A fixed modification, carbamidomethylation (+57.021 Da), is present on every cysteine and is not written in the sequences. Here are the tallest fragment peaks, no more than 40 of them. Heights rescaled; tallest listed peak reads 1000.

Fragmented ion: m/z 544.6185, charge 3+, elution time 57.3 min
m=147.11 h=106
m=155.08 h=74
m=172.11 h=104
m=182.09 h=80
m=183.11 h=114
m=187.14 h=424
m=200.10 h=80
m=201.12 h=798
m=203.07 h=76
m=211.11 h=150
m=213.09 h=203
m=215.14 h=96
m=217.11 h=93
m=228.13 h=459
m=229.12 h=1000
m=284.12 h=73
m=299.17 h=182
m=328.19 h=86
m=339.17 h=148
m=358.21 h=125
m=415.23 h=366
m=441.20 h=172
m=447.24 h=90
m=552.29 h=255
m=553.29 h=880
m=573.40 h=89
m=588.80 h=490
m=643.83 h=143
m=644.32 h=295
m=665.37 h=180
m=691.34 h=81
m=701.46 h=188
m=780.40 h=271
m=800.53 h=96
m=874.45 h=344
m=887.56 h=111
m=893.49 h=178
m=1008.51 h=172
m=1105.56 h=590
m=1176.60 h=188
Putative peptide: DVIQARNAIEDM[+15.9949]IK (low, 50%) / DVLQDLQSALDRMK (very low, 20%)
Neutral mass: 1630.834 Da
Marked peaks (first sequence):
y(1) 147.11
y(9) 1105.56
y(9) 2+ 553.29
y(10) 1176.60
y(10) 2+ 588.80
b(3) 328.19
y(11)-H2O 2+ 643.83
y(11)-NH3 2+ 644.32
b(6)-H2O 665.37
b(7)-NH3 780.40
internal NAI 299.17
Further peaks fit a co-eluting peptide: SDSVQLLTVK, charge 2, m/z 545.31; its peaks: b(2) 203.07, y(5) 573.40, y(6) 701.46, y(7) 800.53, y(8) 887.56

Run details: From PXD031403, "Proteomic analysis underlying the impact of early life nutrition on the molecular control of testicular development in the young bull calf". Derived from Bos taurus. Holstein bull calves were fed a high or moderate plane of nutrition for the first 12 weeks of life. Testes parenchyma proteomes were compared to see how early life nutrition affects testicular development. Conditions of this sample: material: testes parenchyma. The digestion used trypsin. MS/MS on Q Exactive, fragmentation by HCD.